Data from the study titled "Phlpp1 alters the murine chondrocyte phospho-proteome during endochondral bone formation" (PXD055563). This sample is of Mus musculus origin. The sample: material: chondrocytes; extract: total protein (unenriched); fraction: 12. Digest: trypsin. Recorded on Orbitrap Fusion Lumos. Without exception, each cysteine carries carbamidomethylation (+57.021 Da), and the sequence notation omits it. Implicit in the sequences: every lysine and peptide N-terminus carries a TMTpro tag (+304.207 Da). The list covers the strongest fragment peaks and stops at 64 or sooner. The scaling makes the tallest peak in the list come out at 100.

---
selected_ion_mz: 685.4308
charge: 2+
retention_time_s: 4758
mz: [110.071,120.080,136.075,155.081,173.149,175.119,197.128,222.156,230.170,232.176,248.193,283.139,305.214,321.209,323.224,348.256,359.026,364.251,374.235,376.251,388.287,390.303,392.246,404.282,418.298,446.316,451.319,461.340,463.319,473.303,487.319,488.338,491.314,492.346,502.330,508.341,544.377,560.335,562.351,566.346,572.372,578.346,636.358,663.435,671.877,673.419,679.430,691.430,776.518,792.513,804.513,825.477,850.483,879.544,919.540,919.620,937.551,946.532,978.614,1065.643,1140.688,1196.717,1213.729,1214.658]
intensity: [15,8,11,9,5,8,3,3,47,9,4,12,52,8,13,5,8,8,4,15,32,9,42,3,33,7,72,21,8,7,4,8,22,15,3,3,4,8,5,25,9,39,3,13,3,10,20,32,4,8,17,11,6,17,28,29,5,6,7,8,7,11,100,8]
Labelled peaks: {"whole tag": 305.214, "a1+": 364.251, "b1+": 392.246, "y1+": 451.319, "a2+": 463.319, "b2-H2O+": 473.303, "b2+": 491.314, "b3-H2O+": 560.335, "y2+": 566.346, "b3+": 578.346, "a4+": 663.435, "b4-H2O+": 673.419, "y3+": 679.430, "b4+": 691.430, "a5+": 776.518, "y4+": 792.513, "b5+": 804.513, "y5+": 879.544, "b6+": 919.540, "y6+": 978.614}
Sequences that fit: {"SVSLLDK": 0.99}
Formula: C49[13C]14H110N10[15N]4O18
Error: -0.2 ppm
Intensity explained: 45%
Bonds covered: 6 of 6
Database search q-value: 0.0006
Observed mass: 1368.847 Da